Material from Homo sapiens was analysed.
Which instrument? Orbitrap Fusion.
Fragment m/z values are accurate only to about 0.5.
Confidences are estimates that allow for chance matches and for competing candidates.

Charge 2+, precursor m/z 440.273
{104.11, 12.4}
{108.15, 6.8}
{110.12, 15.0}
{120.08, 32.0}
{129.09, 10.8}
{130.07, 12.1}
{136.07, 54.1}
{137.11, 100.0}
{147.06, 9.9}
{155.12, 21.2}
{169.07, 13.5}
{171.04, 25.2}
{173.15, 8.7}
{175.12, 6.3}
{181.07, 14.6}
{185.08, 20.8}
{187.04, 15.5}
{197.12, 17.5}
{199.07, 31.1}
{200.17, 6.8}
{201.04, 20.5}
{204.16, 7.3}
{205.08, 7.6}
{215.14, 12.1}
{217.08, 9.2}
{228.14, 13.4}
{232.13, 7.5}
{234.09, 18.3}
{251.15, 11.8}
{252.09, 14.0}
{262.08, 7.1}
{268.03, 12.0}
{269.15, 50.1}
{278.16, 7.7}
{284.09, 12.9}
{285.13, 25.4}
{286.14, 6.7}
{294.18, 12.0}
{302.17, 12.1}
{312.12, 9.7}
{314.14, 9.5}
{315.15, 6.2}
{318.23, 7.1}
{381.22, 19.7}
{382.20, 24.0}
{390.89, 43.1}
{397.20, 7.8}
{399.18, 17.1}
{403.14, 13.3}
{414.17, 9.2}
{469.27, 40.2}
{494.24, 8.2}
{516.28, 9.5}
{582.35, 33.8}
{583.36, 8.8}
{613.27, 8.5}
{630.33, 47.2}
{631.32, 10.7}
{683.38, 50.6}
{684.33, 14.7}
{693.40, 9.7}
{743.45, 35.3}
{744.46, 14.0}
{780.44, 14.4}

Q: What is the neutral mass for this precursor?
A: 878.531 Da. Working: subtract the proton mass 1.00728 from the m/z, then multiply by 2.

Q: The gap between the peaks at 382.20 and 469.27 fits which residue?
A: Observed difference: 87.07. Matching residue: serine (S). Residue mass: 87.03.

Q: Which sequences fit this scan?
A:
* VPTISINK[+8.0142] (99%)

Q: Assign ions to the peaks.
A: 137.11 y1-H2O; 683.38 y6; 269.15 y2; 390.89 y7^2; 469.27 y4; 582.35 y5; 382.20 y3; 155.12 y1; 197.12 b2; 684.33 y6 iso1; 780.44 y7; 252.09 y2-NH3; 169.07 a2; 251.15 y2-H2O; 583.36 y5 iso1

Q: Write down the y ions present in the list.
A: y1, y2, y3, y4, y5, y6 and y7.

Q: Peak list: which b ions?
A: b2.